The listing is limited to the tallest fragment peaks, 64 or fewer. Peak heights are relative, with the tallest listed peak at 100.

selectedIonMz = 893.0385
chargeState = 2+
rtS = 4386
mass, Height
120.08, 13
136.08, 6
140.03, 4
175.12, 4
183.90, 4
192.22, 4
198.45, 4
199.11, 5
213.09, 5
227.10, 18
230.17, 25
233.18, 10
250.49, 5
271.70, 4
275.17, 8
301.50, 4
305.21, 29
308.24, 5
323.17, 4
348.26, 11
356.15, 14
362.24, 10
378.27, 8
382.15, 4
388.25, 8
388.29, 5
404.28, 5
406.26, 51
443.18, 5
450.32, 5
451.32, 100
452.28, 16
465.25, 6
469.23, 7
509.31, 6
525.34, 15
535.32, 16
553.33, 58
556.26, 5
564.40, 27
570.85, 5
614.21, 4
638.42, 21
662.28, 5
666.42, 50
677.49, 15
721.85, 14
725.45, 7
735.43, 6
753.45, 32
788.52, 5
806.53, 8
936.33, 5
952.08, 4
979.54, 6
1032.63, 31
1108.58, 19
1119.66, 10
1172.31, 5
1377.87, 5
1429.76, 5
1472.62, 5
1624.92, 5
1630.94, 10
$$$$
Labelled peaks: 451.32 -> y1+ +K[+304.2071], 564.40 -> y2+ +I, 677.49 -> y3+ +L, 806.53 -> y4+ +E, 1032.63 -> y6+ +PE, 1119.66 -> y7+ +S, 406.26 -> b1+ +[+304.2071]-T, 553.33 -> b2+ +F, 666.42 -> b3+ +I, 753.45 -> b4+ +S, 979.54 -> b6+ +PE, 1108.58 -> b7+ +E, 788.52 -> y4-H2O+, 535.32 -> b2-H2O+, 735.43 -> b4-H2O+, 378.27 -> a1+, 525.34 -> a2+, 638.42 -> a3+, 725.45 -> a4+, 199.11 -> internal-PE-CO, 227.10 -> internal-PE, 356.15 -> internal-PEE, 443.18 -> internal-SPEE, 469.23 -> internal-PEEL, 120.08 -> Imm-F, 305.21 -> tag ion
Shortlist:
- [+304.2071]-TFISPEELIK[+304.2071]	very high
Modifications: a TMTpro tag on the N-terminus and a TMTpro tag on K10; Calculated monoisotopic mass: 1784.0581 Da; Precursor error: +2.4 ppm; Residues whose order the peaks leave open: P5-E6

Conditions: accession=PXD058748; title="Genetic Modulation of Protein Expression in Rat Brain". Source species: Rattus norvegicus. Conditions of this sample: material: whole brain. Digestion protease: trypsin. Instrument: Orbitrap Fusion (fragmentation by HCD).